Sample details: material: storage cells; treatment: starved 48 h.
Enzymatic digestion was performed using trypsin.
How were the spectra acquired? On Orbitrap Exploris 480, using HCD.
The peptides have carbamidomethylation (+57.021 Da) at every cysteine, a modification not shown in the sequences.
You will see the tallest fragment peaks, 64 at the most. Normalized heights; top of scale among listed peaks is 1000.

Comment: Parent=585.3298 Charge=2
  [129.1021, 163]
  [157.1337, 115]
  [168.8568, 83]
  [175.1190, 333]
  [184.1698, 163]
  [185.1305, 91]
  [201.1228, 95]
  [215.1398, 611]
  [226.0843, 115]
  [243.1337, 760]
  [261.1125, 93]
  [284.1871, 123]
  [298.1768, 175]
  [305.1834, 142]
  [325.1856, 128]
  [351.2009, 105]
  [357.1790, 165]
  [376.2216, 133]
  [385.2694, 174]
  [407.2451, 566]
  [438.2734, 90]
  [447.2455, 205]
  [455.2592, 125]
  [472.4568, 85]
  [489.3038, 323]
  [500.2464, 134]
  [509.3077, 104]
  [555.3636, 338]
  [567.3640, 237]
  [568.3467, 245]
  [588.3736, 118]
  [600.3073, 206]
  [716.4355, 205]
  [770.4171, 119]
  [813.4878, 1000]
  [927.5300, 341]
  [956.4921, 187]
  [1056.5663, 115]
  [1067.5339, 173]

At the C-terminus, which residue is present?
K (lysine).

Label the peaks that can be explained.
y1-H2O = 129.1021, internal-LA-CO = 157.1337, internal-LA = 185.1305, a2 = 215.1398, b2 = 243.1337, y3 = 305.1834, internal-PGAV = 325.1856, b3 = 357.1790, y4 = 376.2216, y9^2 = 407.2451, internal-PGAVL = 438.2734, y10-H2O^2 = 455.2592, y5 = 489.3038, internal-PGAVLA = 509.3077, y6 = 588.3736, y8 = 716.4355, y9 = 813.4878, y10 = 927.5300, y11 = 1056.5663

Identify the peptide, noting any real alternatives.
{"LENPGAVLATGK": "very high, 99%"}

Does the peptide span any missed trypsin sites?
No site was missed.